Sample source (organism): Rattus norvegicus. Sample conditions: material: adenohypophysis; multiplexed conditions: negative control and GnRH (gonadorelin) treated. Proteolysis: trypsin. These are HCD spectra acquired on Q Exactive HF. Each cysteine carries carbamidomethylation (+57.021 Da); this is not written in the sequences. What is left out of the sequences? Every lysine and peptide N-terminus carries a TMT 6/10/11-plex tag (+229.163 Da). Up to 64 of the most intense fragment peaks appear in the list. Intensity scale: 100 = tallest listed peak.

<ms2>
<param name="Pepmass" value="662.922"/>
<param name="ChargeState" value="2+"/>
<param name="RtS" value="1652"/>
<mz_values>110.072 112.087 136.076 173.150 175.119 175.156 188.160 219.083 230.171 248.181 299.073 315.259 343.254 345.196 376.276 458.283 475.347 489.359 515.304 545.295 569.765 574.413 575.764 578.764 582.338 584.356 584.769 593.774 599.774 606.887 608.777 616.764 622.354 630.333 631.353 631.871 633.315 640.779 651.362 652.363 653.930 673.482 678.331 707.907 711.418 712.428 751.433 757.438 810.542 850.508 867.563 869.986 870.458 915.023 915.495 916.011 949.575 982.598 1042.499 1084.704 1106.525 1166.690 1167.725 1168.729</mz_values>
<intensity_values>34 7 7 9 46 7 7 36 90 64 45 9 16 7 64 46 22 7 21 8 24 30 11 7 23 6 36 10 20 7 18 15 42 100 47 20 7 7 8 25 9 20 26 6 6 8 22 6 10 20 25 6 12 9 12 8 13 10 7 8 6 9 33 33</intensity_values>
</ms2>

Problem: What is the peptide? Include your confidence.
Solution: LN[Deamidated]GHVVVK (secure, 99%)

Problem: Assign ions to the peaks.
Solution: 110.072 = imm(H), 230.171 = intact tag, 315.259 = a1, 343.254 = b1, 376.276 = y1, 458.283 = b2, 475.347 = y2, 515.304 = b3, 574.413 = y3, 652.363 = b4, 673.482 = y4, 751.433 = b5, 810.542 = y5, 850.508 = b6, 867.563 = y6, 949.575 = b7, 982.598 = y7

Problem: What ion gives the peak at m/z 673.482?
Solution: Peak m/z 673.482 -> y4: the last 4 residues (VVVK), charge 1+.

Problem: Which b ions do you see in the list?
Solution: b1, b2, b3, b4, b5, b6 and b7.

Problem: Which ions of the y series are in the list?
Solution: y1, y2, y3, y4, y5, y6 and y7.